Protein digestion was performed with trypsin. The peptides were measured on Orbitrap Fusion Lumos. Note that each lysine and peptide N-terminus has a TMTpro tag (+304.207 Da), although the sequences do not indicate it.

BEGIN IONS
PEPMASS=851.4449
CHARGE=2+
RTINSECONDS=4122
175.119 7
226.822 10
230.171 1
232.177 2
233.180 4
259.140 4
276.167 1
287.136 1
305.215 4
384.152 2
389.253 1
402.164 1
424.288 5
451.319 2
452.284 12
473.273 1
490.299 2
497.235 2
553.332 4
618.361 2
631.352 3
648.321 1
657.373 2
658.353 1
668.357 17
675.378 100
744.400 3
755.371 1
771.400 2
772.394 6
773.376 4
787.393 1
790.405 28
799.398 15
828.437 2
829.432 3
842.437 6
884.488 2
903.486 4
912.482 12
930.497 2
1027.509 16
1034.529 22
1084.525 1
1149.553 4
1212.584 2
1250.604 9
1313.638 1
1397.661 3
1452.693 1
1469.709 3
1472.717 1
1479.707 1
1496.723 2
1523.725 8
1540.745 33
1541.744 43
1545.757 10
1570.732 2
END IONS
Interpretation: FTDMIDGQTITR
Est. probability: 99%
Mods: only the fixed ones; Calculated mass: 1700.8728 Da; Mass error: +1.4 ppm; Share of listed intensity explained: 67%; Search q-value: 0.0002; Measured neutral mass: 1700.875 Da; Order taken from the database: none
Identified fragments:
* 175.119 = y1
* 276.167 = y2
* 389.253 = y3
* 490.299 = y4
* 618.361 = y5
* 675.378 = y6
* 790.405 = y7
* 903.486 = y8
* 1034.529 = y9
* 1149.553 = y10
* 1250.604 = y11
* 452.284 = b1
* 553.332 = b2
* 668.357 = b3
* 799.398 = b4
* 912.482 = b5
* 1027.509 = b6
* 1084.525 = b7
* 1212.584 = b8
* 1313.638 = b9
* 259.140 = y2-NH3
* 473.273 = y4-NH3
* 657.373 = y6-H2O
* 658.353 = y6-NH3
* 772.394 = y7-H2O
* 773.376 = y7-NH3
* 424.288 = a1
* 771.400 = a4
* 884.488 = a5
* 842.437 = precursor-H2O(2+)
* 287.136 = GQT internal
* 402.164 = DGQT internal
* 305.215 = cleaved tag